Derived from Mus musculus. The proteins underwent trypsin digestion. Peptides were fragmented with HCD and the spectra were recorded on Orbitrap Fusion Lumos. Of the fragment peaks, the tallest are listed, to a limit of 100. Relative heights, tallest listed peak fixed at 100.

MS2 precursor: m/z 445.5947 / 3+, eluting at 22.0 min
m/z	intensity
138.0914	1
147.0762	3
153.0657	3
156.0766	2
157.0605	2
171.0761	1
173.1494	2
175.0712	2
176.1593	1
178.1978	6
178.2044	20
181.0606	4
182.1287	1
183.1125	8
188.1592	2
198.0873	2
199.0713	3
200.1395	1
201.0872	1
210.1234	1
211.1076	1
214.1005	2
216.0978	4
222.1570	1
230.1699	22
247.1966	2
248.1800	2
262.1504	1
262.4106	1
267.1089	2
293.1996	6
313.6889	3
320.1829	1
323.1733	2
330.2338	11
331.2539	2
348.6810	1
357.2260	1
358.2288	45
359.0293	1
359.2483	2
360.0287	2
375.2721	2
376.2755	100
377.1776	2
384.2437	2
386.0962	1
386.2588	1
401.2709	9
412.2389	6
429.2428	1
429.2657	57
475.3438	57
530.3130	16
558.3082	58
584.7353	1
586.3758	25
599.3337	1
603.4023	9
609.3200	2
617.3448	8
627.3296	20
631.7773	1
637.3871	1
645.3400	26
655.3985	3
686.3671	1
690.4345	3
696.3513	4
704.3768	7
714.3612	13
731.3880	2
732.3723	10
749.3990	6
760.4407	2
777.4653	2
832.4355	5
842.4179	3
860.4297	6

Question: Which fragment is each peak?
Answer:
ion	m/z
y1	376.2755
b3	558.3082
y2	475.3438
b2	429.2657
b1	358.2288
b4	645.3400
y3-NH3	586.3758
tag ion	230.1699
b4-H2O	627.3296
a3	530.3130
b5-H2O	714.3612
a1	330.2338
b5	732.3723
a2	401.2709
y3	603.4023
a4	617.3448
a5	704.3768
b6	860.4297
b2-NH3	412.2389
a6	832.4355
int SQ	216.0978
int SS-CO	147.0762
b6-H2O	842.4179
y4	690.4345
int SS-H2O	157.0605
y5-NH3	760.4407
y5	777.4653
int SS	175.0712
int SQ-H2O	198.0873
y1-NH3	359.2483
int AE	201.0872

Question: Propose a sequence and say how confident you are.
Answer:
1. [+229.1629]-QAESSQVK[+229.1629] (near certain)